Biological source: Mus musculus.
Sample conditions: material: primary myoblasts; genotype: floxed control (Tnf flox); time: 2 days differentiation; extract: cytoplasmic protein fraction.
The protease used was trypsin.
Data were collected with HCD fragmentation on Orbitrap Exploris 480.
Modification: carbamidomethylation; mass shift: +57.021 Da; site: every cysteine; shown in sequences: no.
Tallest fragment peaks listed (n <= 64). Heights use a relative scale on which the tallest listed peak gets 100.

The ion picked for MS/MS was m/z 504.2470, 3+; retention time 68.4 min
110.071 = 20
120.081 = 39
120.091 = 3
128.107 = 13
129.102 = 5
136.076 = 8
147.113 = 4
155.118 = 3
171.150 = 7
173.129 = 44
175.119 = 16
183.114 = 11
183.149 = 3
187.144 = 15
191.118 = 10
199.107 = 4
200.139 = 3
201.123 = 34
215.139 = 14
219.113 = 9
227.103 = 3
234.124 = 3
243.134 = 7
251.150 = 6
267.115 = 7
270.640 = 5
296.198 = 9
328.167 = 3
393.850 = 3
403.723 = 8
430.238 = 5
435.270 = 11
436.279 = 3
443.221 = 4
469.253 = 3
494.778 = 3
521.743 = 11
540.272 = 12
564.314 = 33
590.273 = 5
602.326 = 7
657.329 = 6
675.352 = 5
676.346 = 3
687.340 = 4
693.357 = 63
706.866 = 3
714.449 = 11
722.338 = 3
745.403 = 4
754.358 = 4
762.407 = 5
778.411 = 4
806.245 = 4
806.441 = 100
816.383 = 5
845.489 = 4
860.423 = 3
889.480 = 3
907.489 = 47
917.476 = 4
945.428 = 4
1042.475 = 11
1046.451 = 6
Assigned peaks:
mz,ion
110.071,H immonium
120.081,F immonium
175.119,y1
191.118,a2
219.113,b2
270.640,y4 2+
393.850,y9 3+
443.221,y3
469.253,b4
521.743,y8 2+
540.272,y4
590.273,y9 2+
687.340,y5
816.383,y6
945.428,y7
1042.475,y8
Ranking:
- AFLHPEEFPHMR [very strong]
PTMs: none
Formula: C70H99N19O17S
Calculated monoisotopic mass: 1509.7187 Da
Mass error: +0.3 ppm
Matched intensity: 22%
Bond coverage: 9 of 11
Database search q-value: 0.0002
Source protein: Reticulocalbin-3 (Rcn3, Q8BH97)
Taxon: Mus musculus
Residues whose order the peaks leave open: A1-F2, H10-M11